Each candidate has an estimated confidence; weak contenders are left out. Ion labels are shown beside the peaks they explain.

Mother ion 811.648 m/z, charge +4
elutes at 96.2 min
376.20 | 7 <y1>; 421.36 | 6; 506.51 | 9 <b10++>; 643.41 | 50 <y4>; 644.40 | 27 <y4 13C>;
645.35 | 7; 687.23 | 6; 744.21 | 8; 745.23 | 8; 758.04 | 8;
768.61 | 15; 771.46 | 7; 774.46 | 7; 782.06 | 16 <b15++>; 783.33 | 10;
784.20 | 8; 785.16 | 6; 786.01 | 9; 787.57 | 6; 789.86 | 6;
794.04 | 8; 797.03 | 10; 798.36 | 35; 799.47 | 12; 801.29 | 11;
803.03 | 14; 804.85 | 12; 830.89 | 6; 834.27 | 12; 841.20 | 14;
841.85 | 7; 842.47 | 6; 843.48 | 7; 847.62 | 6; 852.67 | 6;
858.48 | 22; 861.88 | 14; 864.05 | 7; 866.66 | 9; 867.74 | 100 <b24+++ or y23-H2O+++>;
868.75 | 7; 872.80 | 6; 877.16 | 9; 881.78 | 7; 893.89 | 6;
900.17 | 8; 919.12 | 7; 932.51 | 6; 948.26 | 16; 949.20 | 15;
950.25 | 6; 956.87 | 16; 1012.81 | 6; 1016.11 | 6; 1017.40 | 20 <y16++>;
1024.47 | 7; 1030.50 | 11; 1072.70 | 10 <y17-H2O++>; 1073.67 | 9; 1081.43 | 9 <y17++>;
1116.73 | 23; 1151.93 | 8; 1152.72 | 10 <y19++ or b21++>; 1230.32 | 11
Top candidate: [TMT6plex]-GPNGASAGVAAQHSQCFAAWYGHCPGLK[TMT6plex]
Match probability: 90%
Not ruled out: none found
Modified residues: a TMT 6/10/11-plex tag on the N-terminus and a TMT 6/10/11-plex tag on K28; Monoisotopic mass: 3242.5908 Da; Intensity explained: 33%; Source protein: Pyruvate dehydrogenase E1 component subunit beta, mitochondrial (PDHB, P11177); Residues: 146-173; Order not shown by the fragments: G1-A10, H13-Q15, C16-C24, P25-L27

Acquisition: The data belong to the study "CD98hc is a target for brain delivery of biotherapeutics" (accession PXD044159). Organism(s): Homo sapiens. The study engineers an Fc-based transport vehicle binding CD98hc (SLC3A2) to carry antibodies across the blood-brain barrier, and characterises its kinetics and biodistribution in knock-in mice and cynomolgus monkeys. These runs are TMT-multiplexed proteomics of isolated brain vessels (capillaries), likely used to profile membrane transporter targets such as CD98hc at the blood-brain barrier. The runs are two TMT sets, each split into 8 high-pH fractions. Proteins were digested with trypsin. The fragmentation method was CID, and the measurements were made on Orbitrap Fusion. Low-resolution MS/MS; allow 0.5 m/z on fragment masses.